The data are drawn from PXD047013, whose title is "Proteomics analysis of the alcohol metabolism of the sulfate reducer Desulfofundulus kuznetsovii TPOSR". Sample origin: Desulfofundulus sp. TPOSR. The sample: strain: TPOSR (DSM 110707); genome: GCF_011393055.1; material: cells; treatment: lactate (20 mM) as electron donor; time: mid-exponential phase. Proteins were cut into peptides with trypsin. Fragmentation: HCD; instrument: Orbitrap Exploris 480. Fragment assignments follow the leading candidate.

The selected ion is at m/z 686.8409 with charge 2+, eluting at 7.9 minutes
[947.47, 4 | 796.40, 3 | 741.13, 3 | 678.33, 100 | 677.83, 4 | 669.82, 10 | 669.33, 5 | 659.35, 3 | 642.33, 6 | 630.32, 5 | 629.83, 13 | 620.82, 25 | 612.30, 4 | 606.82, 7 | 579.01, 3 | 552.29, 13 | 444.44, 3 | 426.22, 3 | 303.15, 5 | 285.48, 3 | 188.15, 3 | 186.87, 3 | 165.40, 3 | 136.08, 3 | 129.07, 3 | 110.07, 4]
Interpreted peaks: 678.33 -> p-NH3++ | 620.82 -> b9++ | 552.29 -> b8++ | 303.15 -> b2-NH3+ | 677.83 -> p-H2O++ | 612.30 -> b9-NH3++ | 110.07 -> immonium H | 947.47 -> b7+ | 796.40 -> y6+ | 426.22 -> y3+ | 136.08 -> immonium Y
ID: YREQLQERHN (prob. 90%)
Mods: none; Elemental formula: C57H89N21O19; Mass error: +2.1 ppm; Bond coverage: 4 of 9; Protein match: DNA integrity scanning protein DisA (disA, A0A1M6MKQ6); Measured neutral mass: 1371.667 Da; Order not shown by the fragments: Y1-Q4, L5-E7